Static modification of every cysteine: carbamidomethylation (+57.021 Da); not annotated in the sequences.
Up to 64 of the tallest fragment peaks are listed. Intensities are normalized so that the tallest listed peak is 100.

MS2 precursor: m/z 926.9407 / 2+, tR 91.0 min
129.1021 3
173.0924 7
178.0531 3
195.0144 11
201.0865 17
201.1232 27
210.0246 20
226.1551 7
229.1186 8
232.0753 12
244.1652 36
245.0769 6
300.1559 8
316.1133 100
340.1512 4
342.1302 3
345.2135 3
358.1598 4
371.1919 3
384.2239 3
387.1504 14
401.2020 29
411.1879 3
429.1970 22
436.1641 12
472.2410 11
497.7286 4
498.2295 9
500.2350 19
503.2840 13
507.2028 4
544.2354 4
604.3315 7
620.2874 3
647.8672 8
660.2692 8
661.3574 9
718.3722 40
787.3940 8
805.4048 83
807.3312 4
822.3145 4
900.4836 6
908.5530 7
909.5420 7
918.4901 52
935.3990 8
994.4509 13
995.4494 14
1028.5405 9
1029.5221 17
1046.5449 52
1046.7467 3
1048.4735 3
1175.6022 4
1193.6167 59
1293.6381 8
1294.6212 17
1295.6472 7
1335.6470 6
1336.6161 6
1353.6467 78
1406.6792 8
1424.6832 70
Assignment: AEDIACFQLSGGTTGTPK
Confidence: high, 99%
Formula: C78H125N21O29S
Precursor mass error: -0.2 ppm
Share of listed intensity explained: 85%
Cleavages seen: 14 of 17
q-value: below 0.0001
Source protein: Pyochelin synthase PchD (pchD, Q9HWG3)
Taxon: Pseudomonas aeruginosa
Order not shown by the fragments: A1-E2, T14-G15, P17-K18
Explained peaks:
mz,ion
316.1133,b3
805.4048,y9
1353.6467,y13
1424.6832,y14
1193.6167,y12
918.4901,y10
1046.5449,y11
718.3722,y8
244.1652,y2
401.2020,a4
201.1232,LS internal
429.1970,b4
500.2350,b5
201.0865,b2
1029.5221,y11-NH3
503.2840,y5
436.1641,CFQ internal
232.0753,AC internal
472.2410,a5
661.3574,y7
1028.5405,y11-H2O
660.2692,b6
935.3990,b8
787.3940,y9-H2O
1406.6792,y14-H2O
229.1186,DI internal
300.1559,DIA internal
173.0924,a2
226.1551,y2-H2O
604.3315,y6
1335.6470,y13-H2O
900.4836,y10-H2O
245.0769,ED internal
1336.6161,y13-NH3
1175.6022,y12-H2O
340.1512,EDI-H2O internal
807.3312,b7
358.1598,EDI internal
507.2028,ACFQ internal
384.2239,y4-H2O
129.1021,y1-H2O
345.2135,y3
1048.4735,b9
411.1879,b4-H2O

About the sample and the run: The sample comes from Pseudomonas aeruginosa PAO1. Sample details: strain: PAO1; material: cell lysate; medium: iron-starvation medium. Digestion protease: trypsin. Acquisition instrument: Q Exactive.